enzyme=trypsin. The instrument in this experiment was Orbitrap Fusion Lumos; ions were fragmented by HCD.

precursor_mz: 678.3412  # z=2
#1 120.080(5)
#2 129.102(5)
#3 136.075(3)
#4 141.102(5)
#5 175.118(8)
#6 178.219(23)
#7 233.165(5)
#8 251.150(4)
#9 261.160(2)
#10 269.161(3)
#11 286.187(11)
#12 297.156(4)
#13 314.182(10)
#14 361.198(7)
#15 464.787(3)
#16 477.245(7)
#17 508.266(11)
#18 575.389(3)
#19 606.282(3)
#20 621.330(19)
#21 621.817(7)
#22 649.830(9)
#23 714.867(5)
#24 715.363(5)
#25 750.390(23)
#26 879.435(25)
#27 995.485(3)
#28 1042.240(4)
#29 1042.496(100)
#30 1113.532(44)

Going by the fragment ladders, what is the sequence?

The neutral mass of the precursor (m/z 678.3412, 2+) is 1354.668 Da.

For the y series, read from the C-terminus and start from water plus a proton (19.018):
y1 175.118: +156.100 = R
y2 361.198: +186.080 = W
y3 508.266: +147.068 = F
y5 750.390: +242.124 = possibly E + L/I, or K + N (order not shown)
y6 879.435: +129.045 = E
y7 1042.496: +163.061 = Y
y8 1113.532: +71.036 = A
Between the last y ion and the whole peptide (MH+): 242.14 = possibly E + L/I, or K + N (order not shown)

b ions, from the N-terminus, starting at a proton (1.007):
b? 314.182: +313.175 = residues left unassigned
b? 477.245: +163.063 = Y
b? 606.282: +129.037 = E
b? 995.485: +389.203 = residues left unassigned
The whole peptide (MH+ - H2O) lies 342.18 above the last b ion, matching possibly R + W (order not shown)

These steps get as far as {242.14}AYE{242.124}FWR, leaving the gaps open.

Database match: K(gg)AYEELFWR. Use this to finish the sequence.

242.14 Da is K(gg), whose residues add up to 242.138.
242.124 Da is EL, whose residues add up to 242.127.
The whole peptide comes to 1354.667 Da, against 1354.668 measured.

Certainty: 99%
Ions assigned:
1042.496,y7
1113.532,y8
879.435,y6
750.390,y5
508.266,y3
286.187,a2
314.182,b2
175.118,y1
477.245,b3
361.198,y2
233.165,internal LF-CO
120.080,imm. F
297.156,b2-NH3
606.282,b4
995.485,b7
136.075,imm. Y
261.160,internal LF